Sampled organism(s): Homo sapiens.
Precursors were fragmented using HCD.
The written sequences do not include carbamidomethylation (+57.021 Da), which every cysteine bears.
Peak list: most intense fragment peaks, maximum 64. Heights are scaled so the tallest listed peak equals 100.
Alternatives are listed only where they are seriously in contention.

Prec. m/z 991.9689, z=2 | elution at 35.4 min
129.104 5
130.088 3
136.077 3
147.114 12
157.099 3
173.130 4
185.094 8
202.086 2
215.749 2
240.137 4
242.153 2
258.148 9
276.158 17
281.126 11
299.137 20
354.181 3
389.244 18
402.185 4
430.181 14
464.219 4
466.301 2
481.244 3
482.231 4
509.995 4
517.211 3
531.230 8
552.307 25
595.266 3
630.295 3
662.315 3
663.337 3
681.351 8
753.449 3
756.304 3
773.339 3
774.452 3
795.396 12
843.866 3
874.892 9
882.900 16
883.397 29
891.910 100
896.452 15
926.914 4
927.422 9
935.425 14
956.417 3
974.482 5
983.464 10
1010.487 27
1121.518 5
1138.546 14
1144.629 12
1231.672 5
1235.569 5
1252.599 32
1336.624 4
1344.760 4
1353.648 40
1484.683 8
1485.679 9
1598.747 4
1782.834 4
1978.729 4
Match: ISPSNMTNQNTNEYLEK, probability 0.99
Theoretical neutral mass: 1981.9051 Da; Cleavages seen: 14 of 16; From protein: Histone deacetylase 1 (HDAC1, Q13547); Location: 345-361; Protein's organism: Homo sapiens; Residues the ladder does not order: P3-N5
Identified fragments: 147.114 is y1; 276.158 is y2; 389.244 is y3; 552.307 is y4; 681.351 is y5; 795.396 is y6; 896.452 is y7; 1010.487 is y8; 1138.546 is y9; 1252.599 is y10; 1353.648 is y11; 1484.683 is y12; 891.910 is y15++; 935.425 is y16++; 630.295 is b6; 129.104 is y1-H2O; 130.088 is y1-NH3; 258.148 is y2-H2O; 663.337 is y5-H2O; 1121.518 is y9-NH3; 1235.569 is y10-NH3; 1336.624 is y11-NH3; 882.900 is y15-H2O++; 883.397 is y15-NH3++; 926.914 is y16-NH3++; 481.244 is b5-H2O; 482.231 is b5-NH3; 956.417 is b9-NH3; 173.130 is a2; 983.464 is prec-NH3++; 157.099 is internal SP-CO; 185.094 is internal SP; 202.086 is internal SN; 281.126 is internal PSN-H2O; 299.137 is internal PSN; 430.181 is internal PSNM; 531.230 is internal PSNMT; 136.077 is Imm-Y; 1485.679 is y12 isotope